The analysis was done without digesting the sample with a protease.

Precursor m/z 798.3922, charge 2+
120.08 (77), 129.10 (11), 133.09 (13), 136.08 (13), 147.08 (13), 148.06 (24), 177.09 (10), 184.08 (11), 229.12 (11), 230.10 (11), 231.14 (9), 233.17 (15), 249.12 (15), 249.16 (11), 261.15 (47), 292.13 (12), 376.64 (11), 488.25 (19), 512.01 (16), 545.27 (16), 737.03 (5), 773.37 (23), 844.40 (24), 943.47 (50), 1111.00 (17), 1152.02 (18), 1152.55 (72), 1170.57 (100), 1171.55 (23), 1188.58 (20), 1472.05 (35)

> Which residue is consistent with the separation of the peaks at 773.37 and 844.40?
The residue mass of alanine (A) is 71.04, which matches the gap of 71.03.

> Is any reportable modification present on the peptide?
No reportable modification.

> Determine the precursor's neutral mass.
It is 1594.770 Da, since (m/z − 1.00728) × 2 gives that value.

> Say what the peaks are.
148.06 is y1 +E | 261.15 is y2 +L | 229.12 is b2 +ID | 773.37 is b7 | 844.40 is b8 +A | 943.47 is b9 +V | 1188.58 is b12 +GST | 1170.57 is b12-H2O | 1171.55 is b12-NH3 | 249.12 is internal TF | 120.08 is imm. F

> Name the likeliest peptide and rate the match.
IDEKGTEAVGSTFLE
Reliability: firm

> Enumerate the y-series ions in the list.
y1 and y2.

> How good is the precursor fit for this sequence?
From the calculated m/z, 798.3936, an error of -1.7 ppm follows.

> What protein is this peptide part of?
Alpha-1-antiproteinase (SERPINA1, P34955, Bos taurus), residues 362 to 376.

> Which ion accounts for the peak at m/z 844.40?
The peak at m/z 844.40 is assigned to b8, which represents the first 8 residues (IDEKGTEA), charge 1+.